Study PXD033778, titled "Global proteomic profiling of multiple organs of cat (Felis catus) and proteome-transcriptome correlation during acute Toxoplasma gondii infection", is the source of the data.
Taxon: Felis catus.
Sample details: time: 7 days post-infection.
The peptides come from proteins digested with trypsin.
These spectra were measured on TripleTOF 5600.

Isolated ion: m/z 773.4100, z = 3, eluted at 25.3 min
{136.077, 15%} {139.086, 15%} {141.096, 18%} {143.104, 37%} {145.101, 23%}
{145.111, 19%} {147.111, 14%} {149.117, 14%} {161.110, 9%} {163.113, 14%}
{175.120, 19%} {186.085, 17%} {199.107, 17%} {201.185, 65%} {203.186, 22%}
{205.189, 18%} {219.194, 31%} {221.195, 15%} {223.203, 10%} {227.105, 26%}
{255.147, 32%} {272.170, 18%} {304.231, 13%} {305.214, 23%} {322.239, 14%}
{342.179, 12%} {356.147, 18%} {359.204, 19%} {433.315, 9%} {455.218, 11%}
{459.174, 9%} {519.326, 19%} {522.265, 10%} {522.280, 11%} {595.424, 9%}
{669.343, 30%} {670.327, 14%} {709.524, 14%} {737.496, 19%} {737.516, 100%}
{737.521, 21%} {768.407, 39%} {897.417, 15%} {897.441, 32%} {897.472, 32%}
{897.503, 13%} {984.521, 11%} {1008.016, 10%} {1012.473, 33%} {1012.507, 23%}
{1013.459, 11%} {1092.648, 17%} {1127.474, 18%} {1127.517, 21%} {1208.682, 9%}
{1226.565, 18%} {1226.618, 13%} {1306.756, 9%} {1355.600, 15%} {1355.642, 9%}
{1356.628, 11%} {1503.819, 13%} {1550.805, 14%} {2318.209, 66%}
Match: (itraq8)-K(itraq8)PEEVDDEVFYSPR
Confidence in the match: 0.99
Mods: an iTRAQ 8-plex tag on the N-terminus and an iTRAQ 8-plex tag on K1
Formula: C90[13C]14H160N24[15N]2O33
Theoretical neutral mass: 2317.2052 Da
Precursor error: +1.3 ppm
Bonds covered: 12 of 13
Protein's organism: Felis catus
Measured neutral mass: 2317.208 Da
Interpreted peaks:
737.516	b1
2318.209	precursor
768.407	y6
1012.473	y8
255.147	y2-NH3
897.441	y7
669.343	y5
305.214	whole tag
1127.517	y9
175.120	y1
359.204	y3
1226.565	y10
272.170	y2
356.147	int. PEE
1092.648	b4
1355.600	y11
136.077	imm. Y
1550.805	b8
709.524	a1
342.179	y3-NH3
522.265	y4
459.174	int. EVDD
1306.756	b6